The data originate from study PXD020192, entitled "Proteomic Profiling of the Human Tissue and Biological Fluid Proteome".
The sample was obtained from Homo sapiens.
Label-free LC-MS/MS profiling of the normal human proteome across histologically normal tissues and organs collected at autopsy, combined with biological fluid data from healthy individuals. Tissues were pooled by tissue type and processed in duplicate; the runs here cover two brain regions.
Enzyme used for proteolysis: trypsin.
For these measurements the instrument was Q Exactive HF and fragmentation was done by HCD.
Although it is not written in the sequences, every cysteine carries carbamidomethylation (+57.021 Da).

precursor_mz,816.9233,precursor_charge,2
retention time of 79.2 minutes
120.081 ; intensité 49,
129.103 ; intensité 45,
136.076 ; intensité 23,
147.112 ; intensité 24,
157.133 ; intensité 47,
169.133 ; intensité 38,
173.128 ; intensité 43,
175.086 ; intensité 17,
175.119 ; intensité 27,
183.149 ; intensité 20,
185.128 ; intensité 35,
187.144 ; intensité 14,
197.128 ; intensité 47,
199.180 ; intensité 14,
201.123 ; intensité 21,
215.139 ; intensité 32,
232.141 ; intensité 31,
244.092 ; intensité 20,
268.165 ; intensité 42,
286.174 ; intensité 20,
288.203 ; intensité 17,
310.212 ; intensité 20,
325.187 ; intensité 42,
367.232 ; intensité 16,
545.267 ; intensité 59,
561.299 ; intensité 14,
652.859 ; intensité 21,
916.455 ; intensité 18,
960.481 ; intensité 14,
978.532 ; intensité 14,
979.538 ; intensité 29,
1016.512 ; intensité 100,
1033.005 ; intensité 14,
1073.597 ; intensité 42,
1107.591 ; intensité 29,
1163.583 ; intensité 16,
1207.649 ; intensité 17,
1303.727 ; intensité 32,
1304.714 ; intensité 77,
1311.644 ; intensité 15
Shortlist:
1) LLNEFPNFIPTDGR, probability 80%
Neutral mass: 1631.832 Da
Peak annotations:
175.119 → y1
232.141 → y2
545.267 → y5
1016.512 → y9
1163.583 → y10
199.180 → a2
120.081 → Imm-F